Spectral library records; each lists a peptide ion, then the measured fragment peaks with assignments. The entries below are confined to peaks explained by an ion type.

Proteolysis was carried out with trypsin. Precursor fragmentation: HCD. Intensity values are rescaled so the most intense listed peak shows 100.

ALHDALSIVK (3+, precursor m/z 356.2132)
84.081 19 Imm-K-NH3
86.097 100 Imm-L/I
88.040 4 Imm-D
110.072 22 Imm-H
129.102 18 y1-H2O
130.086 15 y1-NH3
147.113 25 y1
157.134 4 a2
173.129 18 internal-LS-CO
201.123 12 internal-LS
215.139 4 y4-NH3^2
228.170 3 y2-H2O
246.181 14 y2
251.150 3 internal-LH
253.093 12 internal-HD
304.177 3 b3-H2O
322.187 11 b3
324.130 5 internal-HDA
359.266 2 y3
366.177 2 internal-LHD
437.214 10 b4
446.298 5 y4
480.257 2 a5
508.252 7 b5
Confidence: 0.99

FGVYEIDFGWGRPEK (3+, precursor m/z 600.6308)
129.102 41 y1-H2O
130.086 14 y1-NH3
136.075 100 Imm-Y
147.113 15 y1
157.096 6 internal-GV
159.091 22 Imm-W
177.102 16 a2
199.107 5 internal-PE-CO
201.123 12 internal-ID-CO
205.097 36 b2
215.138 24 internal-EI-CO
225.121 7 internal-EI-H2O
227.102 5 internal-PE
229.116 7 internal-ID
235.143 12 internal-VY-CO
243.132 8 internal-EI
258.144 4 y2-H2O
263.138 5 internal-VY
265.117 32 internal-YE-CO
293.112 41 internal-YE
304.164 7 b3
320.161 5 internal-GVY
373.209 9 y3
449.203 4 internal-GVYE
457.227 6 internal-GWGR
488.755 7 y8^2
586.328 16 y5
772.410 10 y6
829.429 27 y7
976.497 24 y8
1091.525 21 y9
1204.605 10 y10
Confidence: 0.99

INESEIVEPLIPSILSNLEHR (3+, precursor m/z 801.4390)
175.119 30 y1
200.139 7 a2
211.109 9 b2-NH3
228.134 26 b2
280.165 9 internal-IPS-H2O
298.176 10 internal-IPS
312.181 23 y2
313.114 10 internal-NES-H2O
324.228 10 internal-PLI
326.170 6 internal-VEP
328.114 7 internal-ESE-H2O
330.165 12 internal-SEI
331.125 6 internal-NES
340.151 4 b3-NH3
346.124 6 internal-ESE
357.176 10 b3
460.164 6 internal-NESE
573.251 8 b5
583.320 5 y10^2
668.345 6 y5
755.380 19 y6
868.464 19 y7
981.548 5 y8
1068.581 10 y9
1147.615 7 y10-H2O
1148.612 11 y10-NH3
1165.632 100 y10
1278.719 5 y11
1488.854 13 y13
Confidence: 0.99